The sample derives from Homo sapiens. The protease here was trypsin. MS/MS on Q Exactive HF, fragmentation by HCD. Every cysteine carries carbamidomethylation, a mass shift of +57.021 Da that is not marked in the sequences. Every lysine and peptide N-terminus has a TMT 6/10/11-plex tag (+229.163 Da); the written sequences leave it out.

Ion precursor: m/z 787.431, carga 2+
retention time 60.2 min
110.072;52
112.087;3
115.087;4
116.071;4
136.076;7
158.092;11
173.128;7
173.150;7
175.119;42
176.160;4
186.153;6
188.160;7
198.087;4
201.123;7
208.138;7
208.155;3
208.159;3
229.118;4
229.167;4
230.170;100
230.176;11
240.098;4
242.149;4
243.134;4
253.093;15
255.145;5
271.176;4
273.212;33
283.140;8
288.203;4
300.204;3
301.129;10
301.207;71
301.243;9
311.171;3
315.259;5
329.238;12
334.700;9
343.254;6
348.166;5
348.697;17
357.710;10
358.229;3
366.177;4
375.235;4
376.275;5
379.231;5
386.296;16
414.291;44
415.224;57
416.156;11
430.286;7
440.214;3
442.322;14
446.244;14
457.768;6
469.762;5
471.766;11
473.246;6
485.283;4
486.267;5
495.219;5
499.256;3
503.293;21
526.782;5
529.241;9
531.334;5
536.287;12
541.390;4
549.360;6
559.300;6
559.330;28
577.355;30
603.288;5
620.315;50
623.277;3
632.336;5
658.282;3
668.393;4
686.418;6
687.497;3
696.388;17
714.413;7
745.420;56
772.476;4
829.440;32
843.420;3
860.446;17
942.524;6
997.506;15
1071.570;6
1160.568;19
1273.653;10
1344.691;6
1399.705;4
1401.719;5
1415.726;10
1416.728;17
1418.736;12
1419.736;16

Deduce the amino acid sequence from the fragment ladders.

The precursor's neutral mass is 1572.847 Da, given m/z 787.431 and charge 2+.

y ladder as read from the C-terminus, with water plus a proton (19.018) as the base:
y1 175.119: +156.101 = R
y2 288.203: +113.084 = L/I
y3 375.235: +87.032 = S
y4 503.293: +128.058 = Q
y5 632.336: +129.043 = E
y6 745.420: +113.084 = L/I
y7 860.446: +115.026 = D
y8 997.506: +137.060 = H
y9 1160.568: +163.062 = Y
y10 1273.653: +113.085 = L/I
The last y ion falls 300.20 short of MH+, which corresponds to A with the terminal +229.16

b series read N-terminus first; origin at a proton (1.007):
b1 301.207: +300.200 = A with the terminal +229.16
b2 414.291: +113.084 = L/I
b3 577.355: +163.064 = Y
b4 714.413: +137.058 = H
b5 829.440: +115.027 = D
b6 942.524: +113.084 = L/I
b7 1071.570: +129.046 = E

The assignment is AIYHDLEQSIR, and calculation gives its mass as 1572.846 Da. Telling L from I takes more than these masses.

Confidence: 99%
What each peak is:
mz,ion
230.170,tag ion
301.207,b1
415.224,b5++
745.420,y6
110.072,imm. H
414.291,b2
175.119,y1
273.212,a1
829.440,b5
577.355,b3
503.293,y4
1160.568,y9
860.446,y7
386.296,a2
997.506,y8
253.093,internal HD
536.287,b7++
416.156,internal YHD
471.766,b6++
158.092,y1-NH3
301.129,internal YH
1273.653,y10
529.241,internal IYHD
173.128,internal SI-CO
201.123,internal SI
136.076,imm. Y
714.413,b4
549.360,a3
686.418,a4
942.524,b6
1071.570,b7
632.336,y5
495.219,internal HDLE
486.267,y4-NH3
288.203,y2
366.177,internal HDL
271.176,y2-NH3
375.235,y3
243.134,internal LE
229.118,internal DL
485.283,y4-H2O
112.087,imm. R-NH3
843.420,y7-NH3
499.256,y8++